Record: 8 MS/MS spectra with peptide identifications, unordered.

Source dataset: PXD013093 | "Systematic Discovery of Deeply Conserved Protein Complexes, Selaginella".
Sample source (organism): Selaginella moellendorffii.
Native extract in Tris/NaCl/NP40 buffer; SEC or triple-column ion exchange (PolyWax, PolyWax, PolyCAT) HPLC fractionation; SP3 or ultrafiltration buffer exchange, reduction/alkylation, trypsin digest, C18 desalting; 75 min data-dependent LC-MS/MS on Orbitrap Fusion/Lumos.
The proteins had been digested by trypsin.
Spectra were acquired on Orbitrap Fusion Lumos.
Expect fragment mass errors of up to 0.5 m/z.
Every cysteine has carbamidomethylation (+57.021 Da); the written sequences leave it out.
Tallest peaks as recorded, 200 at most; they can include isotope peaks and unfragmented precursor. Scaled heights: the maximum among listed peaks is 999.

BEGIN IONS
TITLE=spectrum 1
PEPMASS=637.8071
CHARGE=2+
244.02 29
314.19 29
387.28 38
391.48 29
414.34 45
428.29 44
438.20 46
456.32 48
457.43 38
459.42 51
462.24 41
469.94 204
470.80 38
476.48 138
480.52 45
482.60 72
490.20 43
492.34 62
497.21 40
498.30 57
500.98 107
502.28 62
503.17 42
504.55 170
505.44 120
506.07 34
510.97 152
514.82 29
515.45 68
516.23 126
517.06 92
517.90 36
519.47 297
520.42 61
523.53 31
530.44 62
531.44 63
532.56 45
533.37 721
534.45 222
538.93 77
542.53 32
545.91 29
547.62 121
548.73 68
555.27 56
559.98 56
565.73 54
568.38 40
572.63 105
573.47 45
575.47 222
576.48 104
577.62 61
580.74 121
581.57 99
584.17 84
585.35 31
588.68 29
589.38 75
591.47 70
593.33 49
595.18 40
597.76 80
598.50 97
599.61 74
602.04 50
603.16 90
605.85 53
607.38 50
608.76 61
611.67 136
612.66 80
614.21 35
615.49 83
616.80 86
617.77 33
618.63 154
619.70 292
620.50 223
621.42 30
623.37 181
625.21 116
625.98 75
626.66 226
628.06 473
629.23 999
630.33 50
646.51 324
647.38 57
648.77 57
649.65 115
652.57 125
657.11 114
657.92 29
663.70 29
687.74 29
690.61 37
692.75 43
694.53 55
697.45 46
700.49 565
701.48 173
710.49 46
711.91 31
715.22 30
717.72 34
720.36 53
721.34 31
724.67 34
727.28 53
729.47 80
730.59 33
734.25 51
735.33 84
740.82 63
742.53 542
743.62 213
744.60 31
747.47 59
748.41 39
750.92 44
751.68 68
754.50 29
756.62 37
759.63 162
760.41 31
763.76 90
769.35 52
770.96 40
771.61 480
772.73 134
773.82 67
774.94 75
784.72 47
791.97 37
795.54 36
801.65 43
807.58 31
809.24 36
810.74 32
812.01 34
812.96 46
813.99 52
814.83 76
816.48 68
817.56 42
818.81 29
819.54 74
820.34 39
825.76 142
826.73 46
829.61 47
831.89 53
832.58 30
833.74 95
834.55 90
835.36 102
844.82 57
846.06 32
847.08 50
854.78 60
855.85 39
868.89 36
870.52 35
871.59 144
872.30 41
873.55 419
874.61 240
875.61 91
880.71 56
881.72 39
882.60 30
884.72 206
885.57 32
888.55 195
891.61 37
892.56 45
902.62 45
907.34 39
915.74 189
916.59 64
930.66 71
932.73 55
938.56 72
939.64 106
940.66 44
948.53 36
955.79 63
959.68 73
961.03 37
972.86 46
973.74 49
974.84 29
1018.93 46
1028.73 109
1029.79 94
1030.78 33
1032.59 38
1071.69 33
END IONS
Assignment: DAEAEIIPTCR
Reliability: 0.99
Mods: only the fixed ones; Molecular formula: C52H87N15O20S; Matched intensity: 21%; Observed mass: 1273.600 Da; Stretches of unproven order: D1-A4, P8-R11
Ions assigned: 387.28 -> b4; 498.30 -> b5-H2O; 516.23 -> b5; 533.37 -> y4; 534.45 -> y4 isotope; 629.23 -> p-H2O++; 646.51 -> y5; 647.38 -> y5 isotope; 742.53 -> b7; 743.62 -> b7 isotope; 759.63 -> y6; 871.59 -> y7-NH3; 888.55 -> y7

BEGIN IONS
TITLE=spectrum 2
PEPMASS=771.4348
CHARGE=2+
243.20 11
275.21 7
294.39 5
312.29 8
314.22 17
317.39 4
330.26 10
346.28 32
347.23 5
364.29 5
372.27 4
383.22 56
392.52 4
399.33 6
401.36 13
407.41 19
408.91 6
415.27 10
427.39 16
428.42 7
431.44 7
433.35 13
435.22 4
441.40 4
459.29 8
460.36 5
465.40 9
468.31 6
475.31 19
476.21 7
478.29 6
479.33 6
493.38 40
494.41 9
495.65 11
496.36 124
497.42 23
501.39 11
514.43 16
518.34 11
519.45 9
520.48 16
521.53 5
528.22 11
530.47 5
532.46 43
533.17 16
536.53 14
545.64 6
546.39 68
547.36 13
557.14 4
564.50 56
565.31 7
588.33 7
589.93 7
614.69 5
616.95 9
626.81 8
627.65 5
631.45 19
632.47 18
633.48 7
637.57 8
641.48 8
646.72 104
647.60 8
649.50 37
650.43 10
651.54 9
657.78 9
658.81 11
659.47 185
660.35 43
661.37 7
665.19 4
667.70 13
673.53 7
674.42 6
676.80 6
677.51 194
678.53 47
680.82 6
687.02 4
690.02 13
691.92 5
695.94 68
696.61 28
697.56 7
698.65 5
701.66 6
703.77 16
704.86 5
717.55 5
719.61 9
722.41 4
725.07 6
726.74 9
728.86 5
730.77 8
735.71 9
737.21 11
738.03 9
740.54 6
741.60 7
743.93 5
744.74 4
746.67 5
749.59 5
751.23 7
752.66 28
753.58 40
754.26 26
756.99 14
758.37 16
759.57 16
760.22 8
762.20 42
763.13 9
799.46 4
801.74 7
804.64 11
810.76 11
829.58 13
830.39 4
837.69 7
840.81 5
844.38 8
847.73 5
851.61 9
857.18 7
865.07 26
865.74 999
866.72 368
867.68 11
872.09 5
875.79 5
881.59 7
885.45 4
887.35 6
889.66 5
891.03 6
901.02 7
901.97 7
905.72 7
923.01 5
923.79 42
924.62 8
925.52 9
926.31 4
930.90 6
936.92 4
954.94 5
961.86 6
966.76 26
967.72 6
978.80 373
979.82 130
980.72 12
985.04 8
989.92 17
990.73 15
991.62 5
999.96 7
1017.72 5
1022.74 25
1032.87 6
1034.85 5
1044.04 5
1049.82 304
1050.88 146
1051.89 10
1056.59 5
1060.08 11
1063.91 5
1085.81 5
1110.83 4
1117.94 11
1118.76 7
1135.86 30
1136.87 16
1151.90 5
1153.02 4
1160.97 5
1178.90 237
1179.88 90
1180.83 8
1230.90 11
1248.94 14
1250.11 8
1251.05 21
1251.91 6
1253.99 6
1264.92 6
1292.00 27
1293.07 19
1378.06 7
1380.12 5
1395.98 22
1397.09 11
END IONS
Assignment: YSIEALPTFILFK
Reliability: 0.99
Mods: none; Molecular formula: C77H116N14O19; Matched intensity: 65%; Protein: Thioredoxin (SELMODRAFT_74205, D8QQF6); Observed mass: 1540.855 Da; Stretches of unproven order: Y1-S2, P7-F9, L11-F12
Ions assigned: 346.28 -> b3-H2O; 493.38 -> b4; 494.41 -> b4 isotope; 546.39 -> b5-H2O; 547.36 -> b5-H2O isotope; 564.50 -> b5; 565.31 -> b5 isotope; 646.72 -> y11++; 659.47 -> b6-H2O; 660.35 -> b6-H2O isotope; 677.51 -> b6; 678.53 -> b6 isotope; 865.74 -> y7; 866.72 -> y7 isotope; 978.80 -> y8; 979.82 -> y8 isotope; 1022.74 -> b9; 1049.82 -> y9; 1050.88 -> y9 isotope; 1135.86 -> b10; 1136.87 -> b10 isotope; 1178.90 -> y10; 1179.88 -> y10 isotope; 1292.00 -> y11; 1293.07 -> y11 isotope; 1395.98 -> b12; 1397.09 -> b12 isotope

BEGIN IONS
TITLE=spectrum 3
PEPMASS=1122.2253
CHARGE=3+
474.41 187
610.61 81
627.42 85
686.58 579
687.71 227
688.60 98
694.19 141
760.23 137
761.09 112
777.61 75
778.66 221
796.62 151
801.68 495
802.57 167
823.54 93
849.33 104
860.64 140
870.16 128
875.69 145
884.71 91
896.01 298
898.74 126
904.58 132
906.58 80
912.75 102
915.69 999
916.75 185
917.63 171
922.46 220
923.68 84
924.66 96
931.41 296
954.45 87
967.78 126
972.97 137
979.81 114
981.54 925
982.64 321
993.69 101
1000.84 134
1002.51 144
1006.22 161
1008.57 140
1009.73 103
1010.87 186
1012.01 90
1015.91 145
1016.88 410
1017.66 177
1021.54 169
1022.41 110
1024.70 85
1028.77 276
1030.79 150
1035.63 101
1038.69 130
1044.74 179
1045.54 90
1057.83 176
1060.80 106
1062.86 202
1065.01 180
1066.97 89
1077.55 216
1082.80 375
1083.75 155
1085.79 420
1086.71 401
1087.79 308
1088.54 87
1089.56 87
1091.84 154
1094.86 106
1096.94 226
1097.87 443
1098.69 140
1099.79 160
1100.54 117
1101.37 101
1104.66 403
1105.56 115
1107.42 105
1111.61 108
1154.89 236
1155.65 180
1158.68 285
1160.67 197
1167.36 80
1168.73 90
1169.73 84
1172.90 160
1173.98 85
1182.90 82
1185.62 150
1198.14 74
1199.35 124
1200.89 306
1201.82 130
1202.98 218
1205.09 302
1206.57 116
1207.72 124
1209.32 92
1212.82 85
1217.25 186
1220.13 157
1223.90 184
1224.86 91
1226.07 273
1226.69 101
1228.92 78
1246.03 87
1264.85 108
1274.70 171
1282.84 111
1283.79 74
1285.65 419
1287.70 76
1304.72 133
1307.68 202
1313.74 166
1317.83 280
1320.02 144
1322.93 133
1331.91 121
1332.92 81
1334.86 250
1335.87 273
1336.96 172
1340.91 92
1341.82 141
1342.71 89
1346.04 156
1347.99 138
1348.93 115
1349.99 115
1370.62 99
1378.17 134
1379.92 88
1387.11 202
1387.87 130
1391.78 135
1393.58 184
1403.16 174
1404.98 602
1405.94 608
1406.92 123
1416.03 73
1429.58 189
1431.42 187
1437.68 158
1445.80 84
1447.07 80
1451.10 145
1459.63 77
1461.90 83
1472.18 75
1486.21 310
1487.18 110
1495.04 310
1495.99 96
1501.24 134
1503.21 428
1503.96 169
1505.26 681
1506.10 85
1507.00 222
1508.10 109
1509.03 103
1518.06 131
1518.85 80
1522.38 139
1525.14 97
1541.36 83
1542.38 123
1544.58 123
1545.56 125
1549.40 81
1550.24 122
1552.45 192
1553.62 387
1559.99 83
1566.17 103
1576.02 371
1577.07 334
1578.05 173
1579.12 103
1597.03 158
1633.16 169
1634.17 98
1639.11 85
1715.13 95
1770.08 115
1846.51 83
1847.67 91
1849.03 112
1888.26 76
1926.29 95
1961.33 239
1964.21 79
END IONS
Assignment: GPIQLTWNFNYGLAGSQLGFDGINDPDIVSR
Reliability: 0.99
Mods: none; Molecular formula: C152H226N40O47; Matched intensity: 26%; Observed mass: 3363.654 Da; Stretches of unproven order: G1-T6, N8-F9, G12-L13, G15-S16, G19-F20, P26-I28, S30-R31
Ions assigned: 610.61 -> b6; 686.58 -> y6; 687.71 -> y6 isotope; 778.66 -> b7-H2O; 796.62 -> b7; 801.68 -> y7; 802.57 -> y7 isotope; 860.64 -> b16++; 915.69 -> y8; 916.75 -> y8 isotope; 924.66 -> b17++; 931.41 -> y18++; 1028.77 -> y9; 1057.83 -> b9; 1085.79 -> y10; 1097.87 -> y21++; 1154.89 -> y22++; 1200.89 -> y11; 1201.82 -> y11 isotope; 1226.07 -> b23++; 1282.84 -> b24++; 1317.83 -> b11-NH3; 1334.86 -> b11; 1404.98 -> y13; 1405.94 -> y13 isotope; 1503.21 -> b28++; 1518.06 -> y14; 1552.45 -> b29++; 1576.02 -> b14; 1577.07 -> b14 isotope

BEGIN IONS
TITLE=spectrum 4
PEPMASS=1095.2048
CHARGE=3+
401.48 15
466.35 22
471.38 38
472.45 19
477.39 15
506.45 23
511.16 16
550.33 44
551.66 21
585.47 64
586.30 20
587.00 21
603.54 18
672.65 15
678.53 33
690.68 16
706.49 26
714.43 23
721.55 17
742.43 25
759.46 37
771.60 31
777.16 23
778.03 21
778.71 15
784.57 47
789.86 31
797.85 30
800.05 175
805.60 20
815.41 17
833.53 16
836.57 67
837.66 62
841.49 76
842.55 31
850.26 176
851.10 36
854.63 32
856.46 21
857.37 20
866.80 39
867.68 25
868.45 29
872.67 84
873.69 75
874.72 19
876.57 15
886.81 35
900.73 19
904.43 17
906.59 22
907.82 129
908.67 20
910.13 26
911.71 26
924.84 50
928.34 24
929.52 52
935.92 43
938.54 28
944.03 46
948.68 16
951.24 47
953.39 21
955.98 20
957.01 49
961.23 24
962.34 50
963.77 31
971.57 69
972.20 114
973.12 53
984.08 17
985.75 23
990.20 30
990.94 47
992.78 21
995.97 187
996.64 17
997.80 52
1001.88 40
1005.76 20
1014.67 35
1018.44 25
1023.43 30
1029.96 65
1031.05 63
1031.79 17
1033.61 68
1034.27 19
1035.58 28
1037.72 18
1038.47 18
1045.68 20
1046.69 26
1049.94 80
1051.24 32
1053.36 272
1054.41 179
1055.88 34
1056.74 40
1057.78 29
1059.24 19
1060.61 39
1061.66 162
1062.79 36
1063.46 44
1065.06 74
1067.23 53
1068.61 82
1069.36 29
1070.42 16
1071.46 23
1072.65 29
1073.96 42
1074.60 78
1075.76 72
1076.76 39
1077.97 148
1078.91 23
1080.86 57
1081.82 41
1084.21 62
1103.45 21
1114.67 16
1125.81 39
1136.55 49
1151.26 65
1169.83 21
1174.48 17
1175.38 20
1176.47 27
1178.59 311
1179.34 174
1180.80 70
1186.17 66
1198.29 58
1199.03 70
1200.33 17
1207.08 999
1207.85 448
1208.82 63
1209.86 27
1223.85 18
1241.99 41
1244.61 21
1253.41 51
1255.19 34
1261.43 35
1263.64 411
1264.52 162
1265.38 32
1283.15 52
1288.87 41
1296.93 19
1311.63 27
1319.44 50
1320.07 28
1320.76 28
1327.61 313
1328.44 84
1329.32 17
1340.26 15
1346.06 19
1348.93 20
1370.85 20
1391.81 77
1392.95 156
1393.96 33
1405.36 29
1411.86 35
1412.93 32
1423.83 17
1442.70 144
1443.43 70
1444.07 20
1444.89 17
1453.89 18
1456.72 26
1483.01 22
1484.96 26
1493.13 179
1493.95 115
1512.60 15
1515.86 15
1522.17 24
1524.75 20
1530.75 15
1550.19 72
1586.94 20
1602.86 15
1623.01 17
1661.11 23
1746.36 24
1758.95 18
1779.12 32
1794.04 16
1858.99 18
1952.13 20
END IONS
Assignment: DALTTEQLGYSYQDTGNAWASARPTIVAGAR
Reliability: 0.90
Mods: none; Molecular formula: C142H219N41O49; Matched intensity: 23%; Protein: Tyrosinase copper-binding domain-containing protein (SELMODRAFT_164684, D8QTP9); Observed mass: 3282.593 Da; Stretches of unproven order: D1-L3, T4-E6, G9-S11, Y12-Q13, T15-R23, P24-R31
Ions assigned: 759.46 -> b7; 784.57 -> y8; 850.26 -> y17++; 872.67 -> b16++ or b8; 907.82 -> y18++; 995.97 -> y28+++; 1053.36 -> y20++; 1207.08 -> y23++; 1327.61 -> y25++; 1442.70 -> y27++ or a13; 1493.13 -> y28++

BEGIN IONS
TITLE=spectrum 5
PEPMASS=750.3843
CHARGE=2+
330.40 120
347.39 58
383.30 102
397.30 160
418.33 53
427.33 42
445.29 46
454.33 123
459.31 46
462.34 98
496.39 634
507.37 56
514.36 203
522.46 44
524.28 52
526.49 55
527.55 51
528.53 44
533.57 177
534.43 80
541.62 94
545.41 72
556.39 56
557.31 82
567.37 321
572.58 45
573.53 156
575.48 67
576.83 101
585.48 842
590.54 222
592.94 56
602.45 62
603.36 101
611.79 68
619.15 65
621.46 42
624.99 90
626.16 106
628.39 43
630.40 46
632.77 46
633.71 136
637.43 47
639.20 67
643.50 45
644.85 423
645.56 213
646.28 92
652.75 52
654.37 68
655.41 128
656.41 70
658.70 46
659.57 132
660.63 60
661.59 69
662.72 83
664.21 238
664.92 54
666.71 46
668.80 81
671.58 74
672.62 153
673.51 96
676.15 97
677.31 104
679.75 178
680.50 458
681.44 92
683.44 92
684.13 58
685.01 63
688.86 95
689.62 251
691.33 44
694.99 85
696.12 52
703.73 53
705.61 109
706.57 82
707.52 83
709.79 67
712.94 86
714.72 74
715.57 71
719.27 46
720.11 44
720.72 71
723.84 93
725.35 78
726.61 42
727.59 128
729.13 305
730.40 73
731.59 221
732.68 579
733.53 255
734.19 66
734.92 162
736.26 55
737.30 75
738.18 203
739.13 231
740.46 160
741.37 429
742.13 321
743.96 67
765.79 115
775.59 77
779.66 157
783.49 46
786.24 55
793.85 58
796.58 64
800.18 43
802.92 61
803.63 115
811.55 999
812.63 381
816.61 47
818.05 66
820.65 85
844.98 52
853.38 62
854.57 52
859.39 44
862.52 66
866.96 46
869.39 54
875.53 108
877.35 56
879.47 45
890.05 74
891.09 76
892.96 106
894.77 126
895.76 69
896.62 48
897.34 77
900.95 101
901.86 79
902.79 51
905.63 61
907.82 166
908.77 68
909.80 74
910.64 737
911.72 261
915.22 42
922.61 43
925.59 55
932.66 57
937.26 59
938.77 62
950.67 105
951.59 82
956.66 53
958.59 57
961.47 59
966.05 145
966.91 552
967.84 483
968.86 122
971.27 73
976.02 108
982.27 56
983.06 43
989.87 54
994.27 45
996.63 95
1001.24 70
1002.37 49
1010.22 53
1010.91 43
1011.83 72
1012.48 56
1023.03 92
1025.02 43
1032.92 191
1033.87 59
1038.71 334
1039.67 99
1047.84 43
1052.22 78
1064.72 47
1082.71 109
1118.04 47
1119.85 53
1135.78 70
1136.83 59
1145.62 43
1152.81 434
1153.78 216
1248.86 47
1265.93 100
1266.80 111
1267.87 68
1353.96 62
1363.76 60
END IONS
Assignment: FSLNQVMFDALSK
Reliability: 0.99
Mods: none; Molecular formula: C68H106N16O20S; Matched intensity: 27%; Observed mass: 1498.754 Da; Stretches of unproven order: F1-S2, S12-K13
Ions assigned: 330.40 -> b3-H2O or y3-NH3; 347.39 -> y3; 462.34 -> b4; 533.57 -> y5; 534.43 -> y5 isotope; 572.58 -> b5-H2O; 573.53 -> b5-NH3; 590.54 -> b5; 633.71 -> y11++; 671.58 -> b6-H2O; 680.50 -> y6; 681.44 -> y6 isotope; 689.62 -> b6; 741.37 -> p-H2O++; 803.63 -> b7-NH3; 811.55 -> y7; 812.63 -> y7 isotope; 820.65 -> b7; 910.64 -> y8; 911.72 -> y8 isotope; 950.67 -> b8-NH3; 1038.71 -> y9; 1039.67 -> y9 isotope; 1064.72 -> b9-H2O; 1082.71 -> b9; 1152.81 -> y10; 1265.93 -> y11; 1266.80 -> b11; 1267.87 -> b11 isotope

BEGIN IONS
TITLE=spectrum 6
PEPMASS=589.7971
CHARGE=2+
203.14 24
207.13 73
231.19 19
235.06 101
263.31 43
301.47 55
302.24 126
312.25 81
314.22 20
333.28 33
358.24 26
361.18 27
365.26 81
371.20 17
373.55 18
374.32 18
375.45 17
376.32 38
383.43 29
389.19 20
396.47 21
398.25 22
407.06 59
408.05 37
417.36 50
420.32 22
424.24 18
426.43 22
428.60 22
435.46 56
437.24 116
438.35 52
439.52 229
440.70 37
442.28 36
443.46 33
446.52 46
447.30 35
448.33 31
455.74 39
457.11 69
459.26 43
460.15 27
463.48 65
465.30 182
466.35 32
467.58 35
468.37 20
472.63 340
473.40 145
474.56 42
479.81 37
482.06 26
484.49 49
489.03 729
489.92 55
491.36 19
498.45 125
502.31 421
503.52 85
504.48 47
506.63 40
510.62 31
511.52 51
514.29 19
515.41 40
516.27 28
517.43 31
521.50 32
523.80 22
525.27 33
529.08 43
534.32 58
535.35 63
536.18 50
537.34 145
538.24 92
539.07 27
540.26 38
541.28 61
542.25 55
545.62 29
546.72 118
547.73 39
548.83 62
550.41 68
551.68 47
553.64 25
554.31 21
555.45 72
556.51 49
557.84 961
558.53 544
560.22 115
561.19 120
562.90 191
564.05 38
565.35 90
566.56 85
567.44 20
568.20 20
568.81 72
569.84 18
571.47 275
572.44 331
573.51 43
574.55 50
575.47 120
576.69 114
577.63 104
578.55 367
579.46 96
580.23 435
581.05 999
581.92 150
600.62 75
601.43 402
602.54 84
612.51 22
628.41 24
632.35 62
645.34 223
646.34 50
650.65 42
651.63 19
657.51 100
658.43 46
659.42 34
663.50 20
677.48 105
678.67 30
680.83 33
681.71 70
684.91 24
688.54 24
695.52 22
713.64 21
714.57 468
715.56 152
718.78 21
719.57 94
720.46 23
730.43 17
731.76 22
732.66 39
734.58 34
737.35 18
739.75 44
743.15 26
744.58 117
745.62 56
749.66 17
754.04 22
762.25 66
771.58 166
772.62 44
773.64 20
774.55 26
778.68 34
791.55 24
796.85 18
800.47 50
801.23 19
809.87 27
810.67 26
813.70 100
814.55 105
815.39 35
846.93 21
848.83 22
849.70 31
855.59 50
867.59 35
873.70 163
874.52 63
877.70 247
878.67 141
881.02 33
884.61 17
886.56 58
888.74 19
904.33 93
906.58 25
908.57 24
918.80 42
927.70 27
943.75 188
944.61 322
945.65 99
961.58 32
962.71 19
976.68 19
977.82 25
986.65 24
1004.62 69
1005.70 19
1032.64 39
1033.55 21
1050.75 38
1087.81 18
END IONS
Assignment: SDVYIVHM(ox)AK
Reliability: 0.99
Mods: oxidation on M8; Molecular formula: C52H83N13O16S; Matched intensity: 32%; Protein: Inhibitor I9 domain-containing protein (SELMODRAFT_229512, D8T2H6); Observed mass: 1177.580 Da; Stretches of unproven order: none
Ions assigned: 203.14 -> b2; 302.24 -> b3; 365.26 -> y3; 437.24 -> a4; 439.52 -> y7++; 465.30 -> b4; 466.35 -> b4 isotope; 489.03 -> y8++; 502.31 -> y4; 546.72 -> y9++; 578.55 -> b5; 579.46 -> b5 isotope; 581.05 -> p-H2O++; 601.43 -> y5; 602.54 -> y5 isotope; 677.48 -> b6; 678.67 -> b6 isotope; 714.57 -> y6; 715.56 -> y6 isotope; 814.55 -> b7; 815.39 -> b7 isotope; 877.70 -> y7; 878.67 -> y7 isotope; 961.58 -> b8; 962.71 -> b8 isotope; 1032.64 -> b9; 1033.55 -> b9 isotope

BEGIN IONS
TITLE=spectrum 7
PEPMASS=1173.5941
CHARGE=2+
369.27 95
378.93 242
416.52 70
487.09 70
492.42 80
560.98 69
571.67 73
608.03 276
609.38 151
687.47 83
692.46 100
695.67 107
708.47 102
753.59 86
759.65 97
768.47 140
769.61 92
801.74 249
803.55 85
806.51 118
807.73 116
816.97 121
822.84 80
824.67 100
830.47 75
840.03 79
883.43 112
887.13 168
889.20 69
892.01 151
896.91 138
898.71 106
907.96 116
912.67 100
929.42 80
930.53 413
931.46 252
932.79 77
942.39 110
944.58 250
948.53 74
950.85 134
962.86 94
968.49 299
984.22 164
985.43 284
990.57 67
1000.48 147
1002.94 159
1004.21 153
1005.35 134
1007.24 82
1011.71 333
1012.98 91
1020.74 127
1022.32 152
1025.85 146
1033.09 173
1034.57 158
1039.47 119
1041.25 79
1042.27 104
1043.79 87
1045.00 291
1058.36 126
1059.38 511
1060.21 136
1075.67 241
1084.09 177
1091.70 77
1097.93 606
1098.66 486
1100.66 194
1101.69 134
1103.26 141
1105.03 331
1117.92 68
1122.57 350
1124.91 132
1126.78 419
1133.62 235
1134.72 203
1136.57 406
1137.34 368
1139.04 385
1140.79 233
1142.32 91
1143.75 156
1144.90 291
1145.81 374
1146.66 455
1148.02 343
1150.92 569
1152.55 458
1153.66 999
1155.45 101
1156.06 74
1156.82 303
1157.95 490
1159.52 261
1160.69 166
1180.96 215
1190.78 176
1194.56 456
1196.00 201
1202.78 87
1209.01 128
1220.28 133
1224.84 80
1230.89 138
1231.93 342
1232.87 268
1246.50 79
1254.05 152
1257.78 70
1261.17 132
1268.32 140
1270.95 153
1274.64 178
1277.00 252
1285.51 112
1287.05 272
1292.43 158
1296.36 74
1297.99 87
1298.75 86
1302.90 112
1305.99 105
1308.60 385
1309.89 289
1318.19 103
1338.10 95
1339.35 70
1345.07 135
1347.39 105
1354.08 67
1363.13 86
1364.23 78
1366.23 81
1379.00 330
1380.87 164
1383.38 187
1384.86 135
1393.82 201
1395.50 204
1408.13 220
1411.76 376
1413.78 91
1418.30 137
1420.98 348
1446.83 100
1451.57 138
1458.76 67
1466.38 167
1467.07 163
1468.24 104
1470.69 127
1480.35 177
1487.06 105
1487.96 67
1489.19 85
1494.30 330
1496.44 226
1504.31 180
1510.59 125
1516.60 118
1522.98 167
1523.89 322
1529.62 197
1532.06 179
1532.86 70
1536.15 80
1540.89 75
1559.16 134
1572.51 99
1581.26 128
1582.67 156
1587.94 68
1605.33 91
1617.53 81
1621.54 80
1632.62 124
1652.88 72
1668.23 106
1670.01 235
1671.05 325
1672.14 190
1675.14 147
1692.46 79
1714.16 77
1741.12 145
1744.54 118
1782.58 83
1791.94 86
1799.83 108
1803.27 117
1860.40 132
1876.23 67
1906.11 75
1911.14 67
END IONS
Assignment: TYLLWFGSFSTLEEQQVAAR
Reliability: 0.90
Mods: none; Molecular formula: C109H160N26O32; Matched intensity: 9%; Observed mass: 2345.174 Da; Stretches of unproven order: T1-W5, G7-S8, V17-R20
Ions assigned: 416.52 -> y4; 801.74 -> y7; 824.67 -> b6; 930.53 -> y8; 931.46 -> y8 isotope; 950.85 -> b8-H2O; 1043.79 -> y9; 1144.90 -> y10; 1202.78 -> b10; 1231.93 -> y11; 1232.87 -> y11 isotope; 1379.00 -> y12; 1522.98 -> y14; 1652.88 -> y15-NH3; 1670.01 -> y15; 1675.14 -> b14

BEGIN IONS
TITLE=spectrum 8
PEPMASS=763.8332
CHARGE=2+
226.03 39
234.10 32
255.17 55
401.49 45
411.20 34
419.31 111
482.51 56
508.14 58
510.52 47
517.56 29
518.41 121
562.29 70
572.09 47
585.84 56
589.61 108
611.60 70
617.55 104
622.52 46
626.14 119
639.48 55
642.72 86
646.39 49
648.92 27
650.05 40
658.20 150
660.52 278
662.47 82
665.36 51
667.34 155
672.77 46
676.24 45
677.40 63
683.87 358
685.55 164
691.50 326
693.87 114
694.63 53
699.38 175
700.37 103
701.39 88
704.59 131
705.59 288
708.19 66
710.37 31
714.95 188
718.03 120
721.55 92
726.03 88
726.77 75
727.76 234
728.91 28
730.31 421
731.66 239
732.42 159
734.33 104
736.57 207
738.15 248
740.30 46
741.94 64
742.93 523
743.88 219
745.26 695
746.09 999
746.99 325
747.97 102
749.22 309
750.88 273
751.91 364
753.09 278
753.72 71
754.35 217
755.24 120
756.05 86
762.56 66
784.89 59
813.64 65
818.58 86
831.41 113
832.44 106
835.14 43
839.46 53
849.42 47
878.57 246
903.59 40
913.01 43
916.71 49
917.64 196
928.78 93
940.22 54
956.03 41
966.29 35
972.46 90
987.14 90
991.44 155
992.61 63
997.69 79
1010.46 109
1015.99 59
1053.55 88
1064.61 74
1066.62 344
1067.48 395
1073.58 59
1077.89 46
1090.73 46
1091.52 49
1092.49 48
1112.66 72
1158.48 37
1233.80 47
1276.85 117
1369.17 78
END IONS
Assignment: EM(ox)NGNM(ox)SAAAVNASK
Reliability: 0.90
Mods: oxidation on M2 and oxidation on M6; Molecular formula: C58H99N19O25S2; Matched intensity: 9%; Protein: Uncharacterized protein (SELMODRAFT_444713, D8SCA8); Observed mass: 1525.652 Da; Stretches of unproven order: N3-N5, S7-A8, N12-A13, S14-K15
Ions assigned: 234.10 -> y2; 419.31 -> y4; 518.41 -> y5; 562.29 -> b5; 626.14 -> y13++; 660.52 -> y7; 699.38 -> y14++; 818.58 -> y9; 849.42 -> b8-H2O; 991.44 -> b10-H2O; 992.61 -> b10-H2O isotope; 1091.52 -> b11-NH3